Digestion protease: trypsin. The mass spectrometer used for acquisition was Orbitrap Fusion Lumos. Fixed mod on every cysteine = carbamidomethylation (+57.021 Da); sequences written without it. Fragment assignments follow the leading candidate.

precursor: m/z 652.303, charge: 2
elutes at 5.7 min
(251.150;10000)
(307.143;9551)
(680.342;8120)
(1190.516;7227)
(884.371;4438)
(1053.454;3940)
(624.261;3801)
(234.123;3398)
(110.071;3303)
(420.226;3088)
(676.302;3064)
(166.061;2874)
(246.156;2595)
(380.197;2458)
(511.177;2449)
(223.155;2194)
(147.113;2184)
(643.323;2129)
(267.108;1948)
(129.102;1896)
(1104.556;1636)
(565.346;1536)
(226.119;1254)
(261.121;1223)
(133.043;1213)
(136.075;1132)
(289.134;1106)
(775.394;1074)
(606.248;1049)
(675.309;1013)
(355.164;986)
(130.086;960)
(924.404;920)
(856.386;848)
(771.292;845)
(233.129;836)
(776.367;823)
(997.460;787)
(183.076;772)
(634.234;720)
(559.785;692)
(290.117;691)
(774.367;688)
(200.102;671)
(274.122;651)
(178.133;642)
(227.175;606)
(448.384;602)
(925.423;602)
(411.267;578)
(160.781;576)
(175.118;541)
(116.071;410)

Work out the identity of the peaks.
147.11 [y1+ +K]; 307.14 [y2+ +C]; 420.23 [y3+ +I]; 680.34 [y5+ +PY]; 924.40 [y7+ +ED]; 1053.45 [y8+ +E]; 1190.52 [y9+ +H]; 251.15 [b2+ +LH]; 624.26 [b5+ +EED]; 884.37 [b7+ +PY]; 997.46 [b8+ +I]; 129.10 [y1-H2O+]; 130.09 [y1-NH3+]; 289.13 [y2-H2O+]; 290.12 [y2-NH3+]; 606.25 [b5-H2O+]; 223.16 [a2+]; 856.39 [a7+]; 233.13 [internal PY-CO]; 261.12 [internal PY]; 267.11 [internal HE]; 274.12 [internal IC]; 511.18 [internal HEED]; 110.07 [Imm-H]; 133.04 [Imm-C(cam)]; 136.08 [Imm-Y]

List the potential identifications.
{"LHEEDPYICK": "99%"}

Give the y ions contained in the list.
y1, y2, y3, y5, y7, y8 and y9.

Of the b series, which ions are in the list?
b2, b5, b7 and b8.

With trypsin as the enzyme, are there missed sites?
No site was missed.

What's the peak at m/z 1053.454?
The identity of the m/z 1053.454 peak is y8+: the last 8 residues (EEDPYICK), charge 1+.